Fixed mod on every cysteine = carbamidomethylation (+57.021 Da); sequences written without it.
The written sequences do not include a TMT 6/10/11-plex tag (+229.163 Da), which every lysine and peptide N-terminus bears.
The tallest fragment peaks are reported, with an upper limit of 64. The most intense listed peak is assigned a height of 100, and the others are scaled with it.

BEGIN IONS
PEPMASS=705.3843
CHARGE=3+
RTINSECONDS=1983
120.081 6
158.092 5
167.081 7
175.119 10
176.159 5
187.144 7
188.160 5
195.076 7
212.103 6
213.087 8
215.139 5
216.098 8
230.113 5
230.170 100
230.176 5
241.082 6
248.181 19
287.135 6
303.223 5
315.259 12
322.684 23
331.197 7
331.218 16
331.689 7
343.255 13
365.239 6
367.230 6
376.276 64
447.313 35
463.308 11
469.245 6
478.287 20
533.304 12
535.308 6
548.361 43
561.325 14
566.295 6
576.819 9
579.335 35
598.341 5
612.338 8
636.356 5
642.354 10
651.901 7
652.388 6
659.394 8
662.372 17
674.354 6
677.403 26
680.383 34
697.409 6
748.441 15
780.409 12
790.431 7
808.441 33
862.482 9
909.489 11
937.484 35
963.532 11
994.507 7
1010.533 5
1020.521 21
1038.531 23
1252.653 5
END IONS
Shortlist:
  TFTTQETITNAETAK | firm, 99%
Modifications: only the fixed ones
Elemental formula: C86[13C]8H154N20[15N]2O32
From protein: Glucose-6-phosphate isomerase (Gpi, Q6P6V0)
Residues: 212-226
Species: Rattus norvegicus
Residues whose order the peaks leave open: none
Ion assignments:
imm F	120.081
internal-TI-CO	187.144
internal-TQ-H2O	212.103
internal-TI	215.139
internal-TN	216.098
internal-TQ	230.113
whole tag	230.170
internal-TNA	287.135
a1	303.223
b1	331.218
y1	376.276
y2	447.313
b2	478.287
y3	548.361
b3-H2O	561.325
b3	579.335
a4	652.388
y4-H2O	659.394
b4-H2O	662.372
y4	677.403
b4	680.383
y5	748.441
b5-H2O	790.431
b5	808.441
y6	862.482
a6	909.489
b6	937.484
y7	963.532
a7	1010.533
b7-H2O	1020.521
b7	1038.531
b9	1252.653

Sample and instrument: Source organism: Rattus norvegicus. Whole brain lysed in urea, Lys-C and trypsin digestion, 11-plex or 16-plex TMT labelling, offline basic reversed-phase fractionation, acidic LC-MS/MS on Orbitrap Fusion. Sample details: material: whole brain. Proteolytic enzyme: trypsin. Tandem mass spectra were obtained on Orbitrap Fusion by means of HCD fragmentation.